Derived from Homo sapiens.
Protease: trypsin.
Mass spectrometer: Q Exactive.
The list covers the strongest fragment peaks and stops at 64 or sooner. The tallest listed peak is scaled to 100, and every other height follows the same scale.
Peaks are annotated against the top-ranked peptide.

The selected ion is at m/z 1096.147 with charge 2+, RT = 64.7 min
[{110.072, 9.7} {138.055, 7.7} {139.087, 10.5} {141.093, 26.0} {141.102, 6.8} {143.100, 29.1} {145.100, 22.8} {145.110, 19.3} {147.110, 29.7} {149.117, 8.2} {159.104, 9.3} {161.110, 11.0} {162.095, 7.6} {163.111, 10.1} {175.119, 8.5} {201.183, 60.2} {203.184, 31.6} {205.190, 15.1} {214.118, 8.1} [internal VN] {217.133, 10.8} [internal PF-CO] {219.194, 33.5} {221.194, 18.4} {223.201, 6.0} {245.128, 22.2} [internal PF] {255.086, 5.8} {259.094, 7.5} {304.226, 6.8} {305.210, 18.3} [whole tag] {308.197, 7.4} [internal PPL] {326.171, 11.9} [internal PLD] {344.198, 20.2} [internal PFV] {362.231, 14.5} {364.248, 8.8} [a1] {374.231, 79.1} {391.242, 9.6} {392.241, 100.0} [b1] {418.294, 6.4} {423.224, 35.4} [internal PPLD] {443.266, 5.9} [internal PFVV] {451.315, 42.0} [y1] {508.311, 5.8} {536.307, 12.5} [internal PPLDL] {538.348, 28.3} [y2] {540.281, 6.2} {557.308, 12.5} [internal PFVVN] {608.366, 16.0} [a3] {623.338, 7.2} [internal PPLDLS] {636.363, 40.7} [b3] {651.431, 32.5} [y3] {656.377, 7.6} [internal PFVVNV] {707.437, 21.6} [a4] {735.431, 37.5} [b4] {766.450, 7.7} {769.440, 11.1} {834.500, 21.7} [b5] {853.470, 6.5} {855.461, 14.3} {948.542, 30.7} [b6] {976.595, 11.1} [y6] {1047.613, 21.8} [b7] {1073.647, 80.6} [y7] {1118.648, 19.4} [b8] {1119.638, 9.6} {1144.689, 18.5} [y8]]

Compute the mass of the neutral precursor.
2190.279 Da, obtained as 2 × (m/z − 1.00728).

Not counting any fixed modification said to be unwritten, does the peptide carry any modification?
Yes, modified as follows: an iTRAQ 8-plex tag on the N-terminus and an iTRAQ 8-plex tag on K15.

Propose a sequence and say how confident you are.
(itraq8)-SPFVVNVAPPLDLSK(itraq8) (high, 99%)

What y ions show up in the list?
y1, y2, y3, y6, y7 and y8.

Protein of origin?
Filamin-C (FLNC, Q14315), residues 954 to 968.